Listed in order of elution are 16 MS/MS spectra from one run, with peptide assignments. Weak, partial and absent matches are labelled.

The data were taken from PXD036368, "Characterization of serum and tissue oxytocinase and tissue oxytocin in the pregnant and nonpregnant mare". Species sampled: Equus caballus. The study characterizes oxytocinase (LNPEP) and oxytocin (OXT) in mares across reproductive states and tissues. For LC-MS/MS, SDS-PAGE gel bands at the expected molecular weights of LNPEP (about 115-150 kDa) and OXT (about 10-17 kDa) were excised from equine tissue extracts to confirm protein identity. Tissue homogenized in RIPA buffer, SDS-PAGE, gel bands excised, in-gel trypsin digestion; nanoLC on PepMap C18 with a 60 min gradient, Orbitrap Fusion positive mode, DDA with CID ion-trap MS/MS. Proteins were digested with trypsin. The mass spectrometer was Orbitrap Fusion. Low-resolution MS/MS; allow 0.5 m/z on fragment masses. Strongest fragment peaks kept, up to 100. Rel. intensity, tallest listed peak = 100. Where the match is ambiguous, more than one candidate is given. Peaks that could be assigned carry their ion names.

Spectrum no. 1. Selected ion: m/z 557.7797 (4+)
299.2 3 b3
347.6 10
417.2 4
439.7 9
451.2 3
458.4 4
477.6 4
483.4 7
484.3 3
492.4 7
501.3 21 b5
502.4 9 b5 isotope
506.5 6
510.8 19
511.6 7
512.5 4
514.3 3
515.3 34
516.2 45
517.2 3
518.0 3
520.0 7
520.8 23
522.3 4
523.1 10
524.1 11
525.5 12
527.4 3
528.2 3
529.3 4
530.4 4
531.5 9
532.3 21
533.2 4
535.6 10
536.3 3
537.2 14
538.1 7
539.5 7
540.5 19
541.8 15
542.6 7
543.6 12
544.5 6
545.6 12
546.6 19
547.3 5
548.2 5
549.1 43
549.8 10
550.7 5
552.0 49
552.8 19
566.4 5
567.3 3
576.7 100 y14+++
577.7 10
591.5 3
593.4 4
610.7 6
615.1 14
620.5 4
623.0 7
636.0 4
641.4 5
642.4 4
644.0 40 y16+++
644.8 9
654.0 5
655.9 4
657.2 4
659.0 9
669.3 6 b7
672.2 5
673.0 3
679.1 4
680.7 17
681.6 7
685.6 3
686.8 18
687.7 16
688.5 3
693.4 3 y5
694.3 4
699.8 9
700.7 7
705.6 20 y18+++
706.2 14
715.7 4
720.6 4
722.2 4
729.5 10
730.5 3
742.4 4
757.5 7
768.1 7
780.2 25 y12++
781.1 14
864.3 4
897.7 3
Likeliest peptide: LGQSDPAPLQHQM[+15.9949]DVYQKR via the M+1 peak (90%) / LGQSDPAP[+15.9949]LQHQMDVYQKR via the M+1 peak (5%)
Formula: C95H151N29O31S; Calculated mass: 2226.0852 Da; Bond coverage: 5 of 18

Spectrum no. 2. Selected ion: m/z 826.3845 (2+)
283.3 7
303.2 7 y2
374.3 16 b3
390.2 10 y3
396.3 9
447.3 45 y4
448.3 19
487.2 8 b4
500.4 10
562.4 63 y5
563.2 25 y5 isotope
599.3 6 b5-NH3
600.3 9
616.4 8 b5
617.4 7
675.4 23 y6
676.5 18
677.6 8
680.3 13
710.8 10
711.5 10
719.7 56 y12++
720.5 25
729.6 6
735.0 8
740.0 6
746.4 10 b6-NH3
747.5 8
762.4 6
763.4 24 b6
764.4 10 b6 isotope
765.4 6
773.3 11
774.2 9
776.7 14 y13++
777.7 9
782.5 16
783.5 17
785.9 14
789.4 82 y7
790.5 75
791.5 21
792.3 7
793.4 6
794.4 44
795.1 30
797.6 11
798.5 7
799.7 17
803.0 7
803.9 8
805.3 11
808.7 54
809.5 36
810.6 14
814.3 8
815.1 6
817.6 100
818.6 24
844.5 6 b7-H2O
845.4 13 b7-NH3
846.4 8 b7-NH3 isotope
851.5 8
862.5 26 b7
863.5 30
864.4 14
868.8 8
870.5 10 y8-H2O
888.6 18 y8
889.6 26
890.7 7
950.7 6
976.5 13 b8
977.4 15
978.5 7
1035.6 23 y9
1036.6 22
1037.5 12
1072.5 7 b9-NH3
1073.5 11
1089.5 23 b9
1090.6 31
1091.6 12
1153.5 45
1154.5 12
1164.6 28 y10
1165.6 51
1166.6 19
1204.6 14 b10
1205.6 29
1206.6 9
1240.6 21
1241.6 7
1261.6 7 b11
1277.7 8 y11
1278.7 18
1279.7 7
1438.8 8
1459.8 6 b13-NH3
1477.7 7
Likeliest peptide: VNC[+57.0215]IEM[+15.9949]VNLDGSQR via the M+1 peak (98%)
Formula: C65H111N21O25S2; Calculated mass: 1649.7501 Da; Bond coverage: 12 of 13

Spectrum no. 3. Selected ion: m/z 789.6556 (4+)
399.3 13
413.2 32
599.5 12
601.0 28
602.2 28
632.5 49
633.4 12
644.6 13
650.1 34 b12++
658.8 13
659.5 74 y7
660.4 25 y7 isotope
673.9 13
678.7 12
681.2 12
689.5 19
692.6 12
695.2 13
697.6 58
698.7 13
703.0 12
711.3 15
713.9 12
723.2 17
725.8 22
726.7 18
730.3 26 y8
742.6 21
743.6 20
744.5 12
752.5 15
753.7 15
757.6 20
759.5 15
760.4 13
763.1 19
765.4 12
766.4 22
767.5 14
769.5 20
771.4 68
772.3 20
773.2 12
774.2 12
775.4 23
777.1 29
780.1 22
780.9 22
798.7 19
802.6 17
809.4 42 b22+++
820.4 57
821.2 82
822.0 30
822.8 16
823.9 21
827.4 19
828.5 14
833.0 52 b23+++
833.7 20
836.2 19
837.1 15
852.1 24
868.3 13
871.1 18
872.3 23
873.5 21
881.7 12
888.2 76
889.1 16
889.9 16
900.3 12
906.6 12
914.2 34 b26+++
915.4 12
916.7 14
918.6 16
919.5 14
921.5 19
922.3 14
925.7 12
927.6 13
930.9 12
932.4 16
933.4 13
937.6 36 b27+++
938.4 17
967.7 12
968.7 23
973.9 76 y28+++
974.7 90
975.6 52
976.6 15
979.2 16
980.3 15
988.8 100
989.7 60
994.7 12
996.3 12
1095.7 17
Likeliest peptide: VHFTAEEKAAITNAWGKVNVEEAGGEALGR via the M+1 peak (98%)
Formula: C138H216N40O45; Calculated mass: 3153.5843 Da; Bond coverage: 6 of 29

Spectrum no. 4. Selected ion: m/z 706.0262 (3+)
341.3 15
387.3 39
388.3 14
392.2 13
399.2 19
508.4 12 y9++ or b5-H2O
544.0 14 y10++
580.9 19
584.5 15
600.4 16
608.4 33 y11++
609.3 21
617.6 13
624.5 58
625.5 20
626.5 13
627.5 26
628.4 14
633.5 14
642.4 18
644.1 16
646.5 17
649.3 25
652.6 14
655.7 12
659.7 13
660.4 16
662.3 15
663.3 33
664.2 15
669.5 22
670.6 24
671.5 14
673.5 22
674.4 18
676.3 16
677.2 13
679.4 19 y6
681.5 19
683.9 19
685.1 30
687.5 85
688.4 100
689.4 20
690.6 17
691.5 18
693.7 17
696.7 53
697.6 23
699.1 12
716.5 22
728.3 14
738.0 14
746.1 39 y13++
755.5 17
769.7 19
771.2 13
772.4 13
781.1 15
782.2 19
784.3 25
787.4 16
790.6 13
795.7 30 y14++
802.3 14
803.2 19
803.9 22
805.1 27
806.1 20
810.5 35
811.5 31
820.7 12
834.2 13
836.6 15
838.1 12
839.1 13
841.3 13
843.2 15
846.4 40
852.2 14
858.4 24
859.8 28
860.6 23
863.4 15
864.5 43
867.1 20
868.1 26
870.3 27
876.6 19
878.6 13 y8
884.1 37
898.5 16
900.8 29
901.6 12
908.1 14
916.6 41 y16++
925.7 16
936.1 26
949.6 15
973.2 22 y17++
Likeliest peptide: VALLEVFQEAHAQSVGM[+15.9949]NR via the M+1 peak (98%)
Formula: C91H147N27O29S; Calculated mass: 2114.0579 Da; Bond coverage: 8 of 18

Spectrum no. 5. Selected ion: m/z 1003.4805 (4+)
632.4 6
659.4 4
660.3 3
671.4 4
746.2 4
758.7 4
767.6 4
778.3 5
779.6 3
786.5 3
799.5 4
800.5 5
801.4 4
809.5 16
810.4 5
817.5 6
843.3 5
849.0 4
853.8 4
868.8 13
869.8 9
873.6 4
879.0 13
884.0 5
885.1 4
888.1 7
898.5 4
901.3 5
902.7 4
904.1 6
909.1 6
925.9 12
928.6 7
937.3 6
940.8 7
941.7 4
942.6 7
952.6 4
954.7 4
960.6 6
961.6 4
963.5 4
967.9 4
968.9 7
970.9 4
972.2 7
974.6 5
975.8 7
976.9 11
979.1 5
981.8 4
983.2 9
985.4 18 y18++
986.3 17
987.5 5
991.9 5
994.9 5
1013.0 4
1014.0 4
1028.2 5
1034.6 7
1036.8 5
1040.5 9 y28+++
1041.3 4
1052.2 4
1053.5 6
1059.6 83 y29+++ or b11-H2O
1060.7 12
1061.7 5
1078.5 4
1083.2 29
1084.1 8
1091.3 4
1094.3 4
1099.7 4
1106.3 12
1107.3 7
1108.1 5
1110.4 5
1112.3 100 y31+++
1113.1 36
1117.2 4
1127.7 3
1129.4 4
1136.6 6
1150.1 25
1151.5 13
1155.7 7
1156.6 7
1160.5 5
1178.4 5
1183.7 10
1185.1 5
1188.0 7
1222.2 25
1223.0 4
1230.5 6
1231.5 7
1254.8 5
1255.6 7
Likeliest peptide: FTVDTISAGQGDLM[+15.9949]VFVEDPEGNKEEAQVTPANDKNK via the M+1 peak (75%) / none of these (25%)

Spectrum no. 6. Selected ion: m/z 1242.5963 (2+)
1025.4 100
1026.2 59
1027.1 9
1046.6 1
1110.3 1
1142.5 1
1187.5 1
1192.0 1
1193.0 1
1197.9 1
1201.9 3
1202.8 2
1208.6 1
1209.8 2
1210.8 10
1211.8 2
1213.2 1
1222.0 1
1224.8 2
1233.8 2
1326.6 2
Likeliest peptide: LQQLFNHTM[+15.9949]FILEQ[+0.9840]EEYQR (20%) / LQQLFNHTM[+15.9949]FILEQEEYQ[+0.9840]R (15%) / LQQLFN[+0.9840]HTM[+15.9949]FILEQEEYQR (10%) / none of these (55%)

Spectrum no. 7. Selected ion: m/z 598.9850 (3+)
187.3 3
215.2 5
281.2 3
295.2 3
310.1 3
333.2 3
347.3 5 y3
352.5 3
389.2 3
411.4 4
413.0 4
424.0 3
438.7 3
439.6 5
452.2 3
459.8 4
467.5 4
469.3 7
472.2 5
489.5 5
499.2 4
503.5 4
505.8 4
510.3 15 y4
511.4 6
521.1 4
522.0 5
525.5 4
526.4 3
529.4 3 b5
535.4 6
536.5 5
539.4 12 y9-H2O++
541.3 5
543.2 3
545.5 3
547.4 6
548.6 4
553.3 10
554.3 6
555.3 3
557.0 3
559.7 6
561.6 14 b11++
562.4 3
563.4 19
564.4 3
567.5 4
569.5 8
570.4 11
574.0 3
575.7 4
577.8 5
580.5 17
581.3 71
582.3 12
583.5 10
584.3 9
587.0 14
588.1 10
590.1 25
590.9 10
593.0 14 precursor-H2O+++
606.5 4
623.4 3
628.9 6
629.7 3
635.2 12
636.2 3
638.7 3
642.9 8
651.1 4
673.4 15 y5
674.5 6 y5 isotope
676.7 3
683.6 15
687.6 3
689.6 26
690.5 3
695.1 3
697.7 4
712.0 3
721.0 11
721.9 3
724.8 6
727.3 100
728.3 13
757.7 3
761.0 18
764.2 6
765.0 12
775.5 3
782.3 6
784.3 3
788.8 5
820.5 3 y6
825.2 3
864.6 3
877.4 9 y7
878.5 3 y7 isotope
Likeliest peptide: VKGPFVAFAGFYYTAR via the M+1 peak (80%) / none of these (20%)

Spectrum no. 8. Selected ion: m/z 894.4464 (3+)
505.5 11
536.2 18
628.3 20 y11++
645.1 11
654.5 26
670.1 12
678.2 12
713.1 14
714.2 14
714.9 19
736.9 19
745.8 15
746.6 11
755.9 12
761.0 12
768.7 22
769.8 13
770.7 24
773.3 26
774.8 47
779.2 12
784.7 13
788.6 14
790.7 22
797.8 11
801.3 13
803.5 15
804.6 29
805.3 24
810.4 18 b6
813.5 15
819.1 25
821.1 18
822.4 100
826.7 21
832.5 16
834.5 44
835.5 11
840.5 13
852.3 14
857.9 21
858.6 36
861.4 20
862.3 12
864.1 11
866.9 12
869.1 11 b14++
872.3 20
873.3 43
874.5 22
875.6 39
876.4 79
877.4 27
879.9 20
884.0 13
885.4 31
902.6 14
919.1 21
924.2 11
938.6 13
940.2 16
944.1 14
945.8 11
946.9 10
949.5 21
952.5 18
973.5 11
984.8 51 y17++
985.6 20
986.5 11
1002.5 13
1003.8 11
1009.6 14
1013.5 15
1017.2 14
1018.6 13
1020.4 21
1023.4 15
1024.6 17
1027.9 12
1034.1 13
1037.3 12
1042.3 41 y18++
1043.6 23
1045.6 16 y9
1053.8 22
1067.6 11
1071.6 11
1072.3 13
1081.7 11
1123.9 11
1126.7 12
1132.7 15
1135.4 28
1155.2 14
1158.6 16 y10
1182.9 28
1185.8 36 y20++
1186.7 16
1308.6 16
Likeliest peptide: YFTWDPSRFPQPLTM[+15.9949]LEHLASK via the M+1 peak (98%)
Formula: C125H182N30O34S; Calculated mass: 2679.3155 Da; Bond coverage: 8 of 21

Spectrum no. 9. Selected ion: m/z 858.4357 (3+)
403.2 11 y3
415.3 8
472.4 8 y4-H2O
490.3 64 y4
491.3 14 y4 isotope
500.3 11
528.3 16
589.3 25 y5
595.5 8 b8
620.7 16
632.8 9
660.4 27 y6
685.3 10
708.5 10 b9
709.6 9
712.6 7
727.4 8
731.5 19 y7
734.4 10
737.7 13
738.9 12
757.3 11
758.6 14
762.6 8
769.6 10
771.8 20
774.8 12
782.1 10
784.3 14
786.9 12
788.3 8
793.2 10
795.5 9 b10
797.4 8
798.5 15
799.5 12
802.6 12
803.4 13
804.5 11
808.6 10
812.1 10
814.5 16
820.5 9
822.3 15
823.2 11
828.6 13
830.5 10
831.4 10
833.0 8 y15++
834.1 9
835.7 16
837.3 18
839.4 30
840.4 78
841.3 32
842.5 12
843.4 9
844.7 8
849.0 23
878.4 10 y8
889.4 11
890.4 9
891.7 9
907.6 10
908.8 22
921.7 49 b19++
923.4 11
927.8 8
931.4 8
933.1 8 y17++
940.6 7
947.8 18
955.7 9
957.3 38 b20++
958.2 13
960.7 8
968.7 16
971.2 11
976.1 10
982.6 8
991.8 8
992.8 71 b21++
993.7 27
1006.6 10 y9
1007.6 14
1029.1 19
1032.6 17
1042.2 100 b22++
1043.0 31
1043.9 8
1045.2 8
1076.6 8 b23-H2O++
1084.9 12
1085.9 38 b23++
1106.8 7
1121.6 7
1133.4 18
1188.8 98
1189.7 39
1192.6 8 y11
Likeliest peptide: LGGAGPAALSIDEDIGEQFAAVSIDR via the M+1 peak (90%)
Formula: C111H178N30O40; Calculated mass: 2571.2817 Da; Bond coverage: 12 of 25

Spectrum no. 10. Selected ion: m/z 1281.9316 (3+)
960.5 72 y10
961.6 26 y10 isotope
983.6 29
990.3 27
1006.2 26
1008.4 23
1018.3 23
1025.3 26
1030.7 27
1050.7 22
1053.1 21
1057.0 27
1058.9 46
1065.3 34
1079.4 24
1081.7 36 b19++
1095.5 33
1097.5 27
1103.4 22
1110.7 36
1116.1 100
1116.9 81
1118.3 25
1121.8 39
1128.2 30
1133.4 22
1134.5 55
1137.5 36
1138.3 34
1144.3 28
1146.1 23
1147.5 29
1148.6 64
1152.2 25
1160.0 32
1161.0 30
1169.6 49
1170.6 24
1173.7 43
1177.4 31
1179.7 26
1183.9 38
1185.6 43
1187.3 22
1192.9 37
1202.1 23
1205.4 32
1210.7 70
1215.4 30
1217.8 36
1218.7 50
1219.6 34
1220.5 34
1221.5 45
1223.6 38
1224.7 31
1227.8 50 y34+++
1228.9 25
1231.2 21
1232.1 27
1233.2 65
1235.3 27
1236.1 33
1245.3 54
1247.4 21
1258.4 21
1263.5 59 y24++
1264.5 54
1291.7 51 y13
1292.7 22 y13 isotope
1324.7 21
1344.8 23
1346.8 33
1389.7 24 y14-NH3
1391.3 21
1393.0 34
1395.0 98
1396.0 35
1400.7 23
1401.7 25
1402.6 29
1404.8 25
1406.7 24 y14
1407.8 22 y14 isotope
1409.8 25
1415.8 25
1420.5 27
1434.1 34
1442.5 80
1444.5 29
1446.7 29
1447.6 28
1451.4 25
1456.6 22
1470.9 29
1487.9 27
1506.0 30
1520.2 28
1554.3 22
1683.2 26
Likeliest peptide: YLNQDYEALHAEC[+57.0215]LEAGALFQ[+0.9840]DPSFPAGPSSLGFK (25%) / YLN[+0.9840]QDYEALHAEC[+57.0215]LEAGALFQDPSFPAGPSSLGFK (25%) / YLNQ[+0.9840]DYEALHAEC[+57.0215]LEAGALFQDPSFPAGPSSLGFK (5%) / none of these (45%)

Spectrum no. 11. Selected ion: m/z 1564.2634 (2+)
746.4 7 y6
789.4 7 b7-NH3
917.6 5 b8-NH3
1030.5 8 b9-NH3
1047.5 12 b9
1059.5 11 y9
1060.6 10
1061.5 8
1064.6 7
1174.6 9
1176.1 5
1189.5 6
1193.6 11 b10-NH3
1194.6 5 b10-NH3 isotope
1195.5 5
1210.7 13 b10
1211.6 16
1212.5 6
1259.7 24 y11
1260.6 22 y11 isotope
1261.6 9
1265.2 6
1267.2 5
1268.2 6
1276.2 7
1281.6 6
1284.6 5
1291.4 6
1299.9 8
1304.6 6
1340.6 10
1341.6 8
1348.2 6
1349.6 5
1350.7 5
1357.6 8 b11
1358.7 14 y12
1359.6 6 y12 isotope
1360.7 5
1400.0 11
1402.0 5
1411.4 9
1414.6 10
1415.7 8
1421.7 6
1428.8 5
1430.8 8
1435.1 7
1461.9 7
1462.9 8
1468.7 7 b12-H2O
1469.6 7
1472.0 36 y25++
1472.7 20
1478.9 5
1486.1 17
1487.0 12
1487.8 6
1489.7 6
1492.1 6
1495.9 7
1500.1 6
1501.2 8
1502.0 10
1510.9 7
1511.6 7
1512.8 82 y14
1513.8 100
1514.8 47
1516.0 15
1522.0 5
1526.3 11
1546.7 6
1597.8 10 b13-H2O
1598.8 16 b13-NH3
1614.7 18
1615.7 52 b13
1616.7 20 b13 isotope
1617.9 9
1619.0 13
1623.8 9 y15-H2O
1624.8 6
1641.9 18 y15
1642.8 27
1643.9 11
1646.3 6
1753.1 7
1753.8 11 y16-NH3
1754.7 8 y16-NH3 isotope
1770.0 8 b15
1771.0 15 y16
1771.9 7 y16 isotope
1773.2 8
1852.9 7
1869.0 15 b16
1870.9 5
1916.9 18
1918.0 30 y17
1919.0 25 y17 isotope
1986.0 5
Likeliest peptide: ANPVFNYQLYFQ[+0.9840]EPGVAEAELEQNLSR (55%) / ANPVFNYQLYFQEPGVAEAELEQNLSR via the M+1 peak (15%) / ANPVFN[+0.9840]YQLYFQEPGVAEAELEQNLSR (10%) / none of these (20%)

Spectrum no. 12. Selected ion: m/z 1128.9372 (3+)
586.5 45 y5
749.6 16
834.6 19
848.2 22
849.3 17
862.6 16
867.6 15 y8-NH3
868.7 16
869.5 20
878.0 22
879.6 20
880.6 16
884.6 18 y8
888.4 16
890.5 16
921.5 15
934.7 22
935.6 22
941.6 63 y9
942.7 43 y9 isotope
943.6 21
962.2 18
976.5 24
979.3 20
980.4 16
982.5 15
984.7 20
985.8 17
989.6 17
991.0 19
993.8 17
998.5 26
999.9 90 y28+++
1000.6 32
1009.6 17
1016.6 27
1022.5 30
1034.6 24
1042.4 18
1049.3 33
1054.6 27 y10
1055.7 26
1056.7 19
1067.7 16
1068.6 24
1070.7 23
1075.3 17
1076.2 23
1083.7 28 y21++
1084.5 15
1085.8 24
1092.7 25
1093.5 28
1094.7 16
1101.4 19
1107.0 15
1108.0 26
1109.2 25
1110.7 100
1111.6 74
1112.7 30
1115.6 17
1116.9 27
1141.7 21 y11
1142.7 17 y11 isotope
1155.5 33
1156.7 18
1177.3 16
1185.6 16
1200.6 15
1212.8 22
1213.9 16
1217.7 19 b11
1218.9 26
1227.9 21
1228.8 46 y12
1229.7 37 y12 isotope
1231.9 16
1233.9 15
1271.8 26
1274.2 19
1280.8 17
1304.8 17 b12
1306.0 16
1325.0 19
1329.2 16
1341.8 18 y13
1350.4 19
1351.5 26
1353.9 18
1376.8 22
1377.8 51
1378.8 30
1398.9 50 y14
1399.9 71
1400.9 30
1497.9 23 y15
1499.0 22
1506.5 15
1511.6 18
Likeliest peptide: ASLDRPFTSLESAFYSIVGLSSLGAQVPDVKK via the M+2 peak (90%)
Formula: C153H244N38O48; Calculated mass: 3381.7820 Da; Bond coverage: 12 of 31

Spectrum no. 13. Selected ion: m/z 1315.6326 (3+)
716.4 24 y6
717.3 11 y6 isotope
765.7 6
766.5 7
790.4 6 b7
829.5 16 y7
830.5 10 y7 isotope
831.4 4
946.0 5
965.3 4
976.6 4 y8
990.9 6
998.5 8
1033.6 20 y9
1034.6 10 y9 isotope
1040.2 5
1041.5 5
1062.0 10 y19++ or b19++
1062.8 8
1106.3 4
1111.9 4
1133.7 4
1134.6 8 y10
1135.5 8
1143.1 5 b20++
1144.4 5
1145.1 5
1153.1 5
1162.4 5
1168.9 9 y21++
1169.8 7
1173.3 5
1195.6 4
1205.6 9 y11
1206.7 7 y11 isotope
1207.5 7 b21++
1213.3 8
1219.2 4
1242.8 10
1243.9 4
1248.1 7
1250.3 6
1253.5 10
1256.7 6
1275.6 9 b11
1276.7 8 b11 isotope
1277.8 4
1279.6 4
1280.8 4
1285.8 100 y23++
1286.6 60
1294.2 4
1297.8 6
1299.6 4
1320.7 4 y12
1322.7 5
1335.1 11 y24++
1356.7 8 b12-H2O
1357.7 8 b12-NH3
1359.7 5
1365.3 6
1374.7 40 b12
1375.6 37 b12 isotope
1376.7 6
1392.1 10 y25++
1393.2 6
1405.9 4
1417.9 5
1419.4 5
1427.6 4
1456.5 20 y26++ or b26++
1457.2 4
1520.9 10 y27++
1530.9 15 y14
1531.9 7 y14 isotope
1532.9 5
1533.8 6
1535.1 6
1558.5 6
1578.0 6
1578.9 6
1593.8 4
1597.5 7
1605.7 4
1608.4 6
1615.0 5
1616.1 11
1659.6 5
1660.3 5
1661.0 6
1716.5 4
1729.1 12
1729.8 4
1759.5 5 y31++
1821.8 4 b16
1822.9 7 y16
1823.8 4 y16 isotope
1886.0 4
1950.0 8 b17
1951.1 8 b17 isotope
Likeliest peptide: ESPLSLYNEELVSM[+15.9949]NVQGDYEPLDATGFININSLR via the M+1 peak (35%) / ESPLSLYNEELVSM[+15.9949]N[+0.9840]VQGDYEPLDATGFININSLR (15%) / ESPLSLYNEELVSM[+15.9949]NVQ[+0.9840]GDYEPLDATGFININSLR (15%) / none of these (35%)

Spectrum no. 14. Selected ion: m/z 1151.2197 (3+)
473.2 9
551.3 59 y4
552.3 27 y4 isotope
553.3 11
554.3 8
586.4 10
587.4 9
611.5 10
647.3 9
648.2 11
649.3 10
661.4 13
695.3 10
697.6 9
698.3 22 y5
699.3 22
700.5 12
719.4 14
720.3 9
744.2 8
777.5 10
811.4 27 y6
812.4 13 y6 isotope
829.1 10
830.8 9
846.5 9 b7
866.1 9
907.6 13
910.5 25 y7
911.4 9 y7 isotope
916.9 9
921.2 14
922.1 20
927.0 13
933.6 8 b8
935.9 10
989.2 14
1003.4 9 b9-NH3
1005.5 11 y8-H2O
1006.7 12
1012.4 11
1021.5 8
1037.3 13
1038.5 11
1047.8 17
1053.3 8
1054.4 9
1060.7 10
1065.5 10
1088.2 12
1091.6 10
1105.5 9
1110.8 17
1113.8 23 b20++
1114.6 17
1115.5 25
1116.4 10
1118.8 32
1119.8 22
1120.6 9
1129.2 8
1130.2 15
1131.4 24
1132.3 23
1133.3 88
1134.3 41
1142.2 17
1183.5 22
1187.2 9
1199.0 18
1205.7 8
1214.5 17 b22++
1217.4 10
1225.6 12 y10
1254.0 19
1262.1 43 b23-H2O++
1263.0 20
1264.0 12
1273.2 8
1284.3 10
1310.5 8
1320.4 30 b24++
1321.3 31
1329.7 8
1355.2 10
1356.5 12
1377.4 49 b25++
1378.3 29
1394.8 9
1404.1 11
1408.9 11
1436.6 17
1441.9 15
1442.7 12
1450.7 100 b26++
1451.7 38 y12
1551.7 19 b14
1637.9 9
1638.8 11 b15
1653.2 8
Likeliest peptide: LELPQ[+0.9840]YTSSDSDVDSPYTLIDSLVLM[+15.9949]PFC[+57.0215]K via the M+1 peak (85%) / none of these (15%)
Formula: C153H236N32O54S2; Calculated mass: 3449.6146 Da; Bond coverage: 11 of 29

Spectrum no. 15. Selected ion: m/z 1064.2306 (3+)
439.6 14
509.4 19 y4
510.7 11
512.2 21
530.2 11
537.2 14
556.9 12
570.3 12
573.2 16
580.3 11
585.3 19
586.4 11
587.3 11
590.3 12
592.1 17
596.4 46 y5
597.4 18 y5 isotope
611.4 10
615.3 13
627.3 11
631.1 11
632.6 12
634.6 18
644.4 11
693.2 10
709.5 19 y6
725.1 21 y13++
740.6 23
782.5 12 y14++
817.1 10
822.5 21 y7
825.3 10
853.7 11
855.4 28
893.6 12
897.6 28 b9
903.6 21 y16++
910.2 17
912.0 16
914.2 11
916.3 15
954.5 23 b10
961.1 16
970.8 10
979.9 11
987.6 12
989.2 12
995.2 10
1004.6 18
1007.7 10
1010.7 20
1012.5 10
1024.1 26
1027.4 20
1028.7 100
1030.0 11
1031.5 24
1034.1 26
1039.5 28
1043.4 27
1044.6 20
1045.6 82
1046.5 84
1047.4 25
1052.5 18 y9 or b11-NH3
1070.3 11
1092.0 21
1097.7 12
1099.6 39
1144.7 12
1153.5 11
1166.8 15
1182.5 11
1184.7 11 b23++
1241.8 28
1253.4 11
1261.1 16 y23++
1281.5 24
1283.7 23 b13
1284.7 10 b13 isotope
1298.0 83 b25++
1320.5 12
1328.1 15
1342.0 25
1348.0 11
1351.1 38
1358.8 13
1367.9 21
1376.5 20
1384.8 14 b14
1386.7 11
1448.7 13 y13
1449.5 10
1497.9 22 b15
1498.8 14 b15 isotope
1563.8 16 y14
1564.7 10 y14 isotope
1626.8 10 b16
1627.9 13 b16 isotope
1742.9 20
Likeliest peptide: IITGGVQDLGDITTLEDPSVITEILSAYQK via the M+1 peak (99%)
Formula: C141H233N33O50; Calculated mass: 3188.6704 Da; Bond coverage: 12 of 29

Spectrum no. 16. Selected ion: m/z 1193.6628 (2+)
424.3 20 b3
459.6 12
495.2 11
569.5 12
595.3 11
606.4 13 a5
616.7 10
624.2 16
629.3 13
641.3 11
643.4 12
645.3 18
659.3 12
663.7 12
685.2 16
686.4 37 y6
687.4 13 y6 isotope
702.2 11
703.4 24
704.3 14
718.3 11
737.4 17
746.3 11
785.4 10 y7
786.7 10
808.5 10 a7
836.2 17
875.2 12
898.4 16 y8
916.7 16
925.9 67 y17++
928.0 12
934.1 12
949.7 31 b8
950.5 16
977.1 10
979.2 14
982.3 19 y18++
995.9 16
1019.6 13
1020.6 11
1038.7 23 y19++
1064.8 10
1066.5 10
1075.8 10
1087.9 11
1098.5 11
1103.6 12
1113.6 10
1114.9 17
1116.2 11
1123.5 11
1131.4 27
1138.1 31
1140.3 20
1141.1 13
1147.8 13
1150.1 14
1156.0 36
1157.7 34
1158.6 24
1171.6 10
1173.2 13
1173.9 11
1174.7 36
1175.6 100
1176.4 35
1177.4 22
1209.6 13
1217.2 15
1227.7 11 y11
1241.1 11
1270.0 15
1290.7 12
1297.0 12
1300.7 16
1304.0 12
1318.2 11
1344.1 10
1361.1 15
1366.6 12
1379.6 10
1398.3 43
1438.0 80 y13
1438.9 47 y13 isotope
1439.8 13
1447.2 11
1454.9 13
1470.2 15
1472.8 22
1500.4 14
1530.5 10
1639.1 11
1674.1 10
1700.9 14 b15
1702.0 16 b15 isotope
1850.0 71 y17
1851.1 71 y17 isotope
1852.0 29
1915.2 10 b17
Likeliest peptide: YFILPDSLPLDTLLVDVEPKV (98%)
Formula: C114H180N22O33; Calculated mass: 2385.3083 Da; Bond coverage: 9 of 20